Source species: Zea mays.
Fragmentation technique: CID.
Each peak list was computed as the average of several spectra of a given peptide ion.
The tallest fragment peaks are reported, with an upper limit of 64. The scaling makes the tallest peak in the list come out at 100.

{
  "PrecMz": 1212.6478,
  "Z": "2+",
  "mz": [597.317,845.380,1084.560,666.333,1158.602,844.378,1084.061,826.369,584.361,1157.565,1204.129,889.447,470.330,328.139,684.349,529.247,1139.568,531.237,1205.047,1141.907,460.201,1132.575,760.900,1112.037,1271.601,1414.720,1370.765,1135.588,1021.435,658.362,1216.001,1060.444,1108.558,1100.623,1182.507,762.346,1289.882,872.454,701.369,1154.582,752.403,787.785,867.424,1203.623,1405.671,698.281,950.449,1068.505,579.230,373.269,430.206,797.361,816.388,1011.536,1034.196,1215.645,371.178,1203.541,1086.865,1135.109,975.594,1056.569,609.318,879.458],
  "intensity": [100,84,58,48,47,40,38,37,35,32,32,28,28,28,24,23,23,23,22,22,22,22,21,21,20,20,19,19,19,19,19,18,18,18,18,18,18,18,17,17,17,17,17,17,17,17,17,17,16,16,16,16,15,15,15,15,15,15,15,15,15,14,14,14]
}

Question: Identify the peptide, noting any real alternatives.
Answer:
  GVTPELSC[Carbamidomethyl]PIVLFTYYNPILK, almost certain

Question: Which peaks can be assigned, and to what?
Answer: y3 373.269, y4 470.330, y5 584.361, b6 597.317, b7-H2O 666.333, b7 684.349, a8 816.388, b8-H2O 826.369, b8 844.378, y8 1011.536, y18++ 1084.061, y18++ iso1 1084.560, b11-H2O 1135.588, y9 1158.602, prec-H2O++ 1203.623, prec-NH3++ 1204.129, y11 1370.765

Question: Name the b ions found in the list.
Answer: b6, b7 and b8.

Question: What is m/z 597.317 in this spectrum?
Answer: The peak at m/z 597.317 belongs to b6, i.e. the first 6 residues (GVTPEL), charge 1+.

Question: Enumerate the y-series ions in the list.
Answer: y3, y4, y5, y8, y9, y11 and y18.

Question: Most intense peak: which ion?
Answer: The ion b6 accounts for m/z 597.317: the first 6 residues (GVTPEL), charge 1+.